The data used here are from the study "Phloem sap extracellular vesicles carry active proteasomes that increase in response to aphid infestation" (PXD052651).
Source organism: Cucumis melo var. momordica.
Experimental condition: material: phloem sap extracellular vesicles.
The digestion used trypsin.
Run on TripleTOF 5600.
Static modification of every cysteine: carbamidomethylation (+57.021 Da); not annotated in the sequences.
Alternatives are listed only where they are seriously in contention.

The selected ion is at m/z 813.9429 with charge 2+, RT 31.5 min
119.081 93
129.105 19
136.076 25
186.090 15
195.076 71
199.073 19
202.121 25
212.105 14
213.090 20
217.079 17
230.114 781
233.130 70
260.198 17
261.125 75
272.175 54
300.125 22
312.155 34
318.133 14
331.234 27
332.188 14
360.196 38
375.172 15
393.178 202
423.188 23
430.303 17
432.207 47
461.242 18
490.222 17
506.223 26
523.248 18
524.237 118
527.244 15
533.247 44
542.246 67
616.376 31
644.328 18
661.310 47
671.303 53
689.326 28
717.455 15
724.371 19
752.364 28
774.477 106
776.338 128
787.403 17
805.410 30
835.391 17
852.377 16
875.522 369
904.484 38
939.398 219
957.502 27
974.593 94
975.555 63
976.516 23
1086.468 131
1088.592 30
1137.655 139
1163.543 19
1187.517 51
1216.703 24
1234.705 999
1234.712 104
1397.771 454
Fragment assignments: 136.076 [imm Y] | 202.121 [a2] | 212.105 [b2-H2O] | 213.090 [b2-NH3] | 230.114 [b2] | 233.130 [internal-YP-CO] | 260.198 [y2] | 261.125 [internal-YP] | 331.234 [y3] | 393.178 [b3] | 430.303 [y4] | 461.242 [internal-PYVT] | 717.455 [y7] | 724.371 [a6] | 752.364 [b6] | 774.477 [y8] | 875.522 [y9] | 974.593 [y10] | 1137.655 [y11] | 1216.703 [y12-H2O] | 1234.705 [y12] | 1397.771 [y13]
Top candidate: TQYPYVTGTSVVAIK
ID confidence: 99%
Mods: none
Precursor mass error: +2.9 ppm
Matched intensity: 65%
Bond coverage: 10 of 14
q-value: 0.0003
Protein match: Proteasome subunit beta (E5676_scaffold84G00450, A0A5D3CQV9)
Location: 23-37
Species: Cucumis melo
Order not fixed by the main ion series: T1-Q2, T9-V11, I14-K15